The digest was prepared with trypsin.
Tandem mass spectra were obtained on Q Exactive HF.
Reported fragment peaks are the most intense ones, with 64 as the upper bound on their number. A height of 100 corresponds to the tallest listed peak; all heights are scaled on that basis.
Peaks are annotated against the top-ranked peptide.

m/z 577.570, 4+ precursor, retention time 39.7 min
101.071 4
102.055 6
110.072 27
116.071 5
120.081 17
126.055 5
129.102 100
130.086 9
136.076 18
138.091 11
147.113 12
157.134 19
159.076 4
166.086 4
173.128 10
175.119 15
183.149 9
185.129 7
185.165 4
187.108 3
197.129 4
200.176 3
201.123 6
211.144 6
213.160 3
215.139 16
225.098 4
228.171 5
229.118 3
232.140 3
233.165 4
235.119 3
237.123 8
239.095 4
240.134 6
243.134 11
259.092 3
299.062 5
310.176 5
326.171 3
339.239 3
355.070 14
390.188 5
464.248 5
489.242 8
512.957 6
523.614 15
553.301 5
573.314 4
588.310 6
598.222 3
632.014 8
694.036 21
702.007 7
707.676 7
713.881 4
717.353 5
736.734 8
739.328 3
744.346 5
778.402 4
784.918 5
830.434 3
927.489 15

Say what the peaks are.
175.12 → y1
489.24 → y4
588.31 → y5
717.35 → y6
830.43 → y7
927.49 → y8
464.25 → y8^2
713.88 → y12^2
778.40 → y13^2
632.01 → y16^3
694.04 → y18^3
736.73 → y19^3
228.17 → b2
211.14 → b2-NH3
326.17 → b3-NH3
200.18 → a2
573.31 → precursor-NH3^4
339.24 → int(PIK)
101.07 → imm. Q
102.06 → imm. E

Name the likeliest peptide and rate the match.
* VKDAPIKEIEEKPLEVAQDR (0.99)

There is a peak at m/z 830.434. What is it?
The peak at m/z 830.434 is the ion y7, which here means the last 7 residues (LEVAQDR), charge 1+.

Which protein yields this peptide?
Uncharacterized protein YuaE (yuaE, O32078), residues 56 to 75.

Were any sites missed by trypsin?
Number missed: 2, directly after K2 and K7.

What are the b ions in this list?
b2.